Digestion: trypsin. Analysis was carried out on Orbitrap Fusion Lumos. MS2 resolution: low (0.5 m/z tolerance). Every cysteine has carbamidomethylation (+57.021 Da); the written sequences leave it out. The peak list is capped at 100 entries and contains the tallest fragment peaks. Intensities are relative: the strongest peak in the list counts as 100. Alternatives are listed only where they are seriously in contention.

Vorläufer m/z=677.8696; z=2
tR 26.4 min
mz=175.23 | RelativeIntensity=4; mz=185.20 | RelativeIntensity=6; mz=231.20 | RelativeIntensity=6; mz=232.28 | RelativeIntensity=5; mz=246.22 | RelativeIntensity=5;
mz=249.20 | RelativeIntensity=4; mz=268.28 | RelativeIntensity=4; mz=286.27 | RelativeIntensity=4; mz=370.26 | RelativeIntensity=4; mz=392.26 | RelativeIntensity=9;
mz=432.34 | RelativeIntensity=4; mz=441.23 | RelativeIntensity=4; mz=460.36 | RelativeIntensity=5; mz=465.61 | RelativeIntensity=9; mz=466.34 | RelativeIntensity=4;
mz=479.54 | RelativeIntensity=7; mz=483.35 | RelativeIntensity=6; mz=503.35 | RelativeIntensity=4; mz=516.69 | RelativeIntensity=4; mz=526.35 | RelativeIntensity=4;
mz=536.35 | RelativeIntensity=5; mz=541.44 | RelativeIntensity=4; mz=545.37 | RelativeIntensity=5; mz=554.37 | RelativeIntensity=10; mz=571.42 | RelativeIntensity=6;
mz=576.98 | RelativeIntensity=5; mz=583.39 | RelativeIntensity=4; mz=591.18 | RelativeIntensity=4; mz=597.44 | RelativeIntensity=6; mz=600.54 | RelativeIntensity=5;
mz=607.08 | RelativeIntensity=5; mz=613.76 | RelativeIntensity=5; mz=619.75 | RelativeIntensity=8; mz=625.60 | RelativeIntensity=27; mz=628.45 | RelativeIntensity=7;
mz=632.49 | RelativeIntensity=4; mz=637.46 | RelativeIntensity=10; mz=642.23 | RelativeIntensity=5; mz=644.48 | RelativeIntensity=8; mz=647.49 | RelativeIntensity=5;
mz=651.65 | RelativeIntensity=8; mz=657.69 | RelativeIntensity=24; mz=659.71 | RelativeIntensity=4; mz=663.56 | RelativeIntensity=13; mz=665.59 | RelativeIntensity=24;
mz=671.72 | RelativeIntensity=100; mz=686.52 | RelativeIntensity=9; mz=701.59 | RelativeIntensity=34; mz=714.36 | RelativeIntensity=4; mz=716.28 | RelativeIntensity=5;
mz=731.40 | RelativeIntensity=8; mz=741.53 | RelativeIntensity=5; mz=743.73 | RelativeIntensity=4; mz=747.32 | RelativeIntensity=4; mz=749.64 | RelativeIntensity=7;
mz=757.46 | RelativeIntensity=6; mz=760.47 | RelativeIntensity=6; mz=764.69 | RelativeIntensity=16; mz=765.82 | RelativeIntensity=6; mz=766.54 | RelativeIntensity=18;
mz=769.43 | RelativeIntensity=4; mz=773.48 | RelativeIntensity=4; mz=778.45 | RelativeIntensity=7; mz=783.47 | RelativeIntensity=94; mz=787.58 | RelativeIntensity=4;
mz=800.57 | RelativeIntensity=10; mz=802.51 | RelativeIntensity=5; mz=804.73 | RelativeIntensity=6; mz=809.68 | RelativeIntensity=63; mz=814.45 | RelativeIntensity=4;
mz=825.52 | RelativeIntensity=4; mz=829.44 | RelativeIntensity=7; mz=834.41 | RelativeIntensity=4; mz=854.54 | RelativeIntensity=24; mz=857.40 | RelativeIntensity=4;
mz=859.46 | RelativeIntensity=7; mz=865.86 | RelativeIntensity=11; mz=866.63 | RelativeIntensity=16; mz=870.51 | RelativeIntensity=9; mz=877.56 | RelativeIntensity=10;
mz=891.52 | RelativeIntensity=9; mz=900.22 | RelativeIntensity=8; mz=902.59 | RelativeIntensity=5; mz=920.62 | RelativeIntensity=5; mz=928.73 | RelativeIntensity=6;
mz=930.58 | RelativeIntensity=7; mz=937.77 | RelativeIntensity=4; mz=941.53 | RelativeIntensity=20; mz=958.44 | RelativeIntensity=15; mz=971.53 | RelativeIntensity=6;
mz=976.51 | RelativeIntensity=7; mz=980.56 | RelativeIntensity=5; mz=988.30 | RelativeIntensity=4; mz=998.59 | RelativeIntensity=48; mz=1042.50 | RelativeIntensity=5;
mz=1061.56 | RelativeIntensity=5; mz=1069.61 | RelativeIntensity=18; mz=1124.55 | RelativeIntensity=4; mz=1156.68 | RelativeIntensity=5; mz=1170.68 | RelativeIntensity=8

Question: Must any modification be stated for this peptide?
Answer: No, none.

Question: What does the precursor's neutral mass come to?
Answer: Subtract 1.00728 from the m/z and multiply the result by 2: 1353.725 Da.

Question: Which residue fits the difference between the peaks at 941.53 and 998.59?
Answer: The residue matching the gap of 57.06 is glycine (G), residue mass 57.02.

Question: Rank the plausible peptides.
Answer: LATAGSAPPEATIR
How sure: very strong

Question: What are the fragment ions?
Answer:
mz,ion
783.47,y7
998.59,y10
854.54,y8
941.53,y9
1069.61,y11
766.54,b9
877.56,b10-H2O
554.37,b7-H2O
686.52,y6
392.26,y7++
1170.68,y12
571.42,y5-H2O
483.35,b6-H2O
185.20,b2
980.56,y10-H2O
460.36,y4
286.27,b3
268.28,b3-H2O
175.23,y1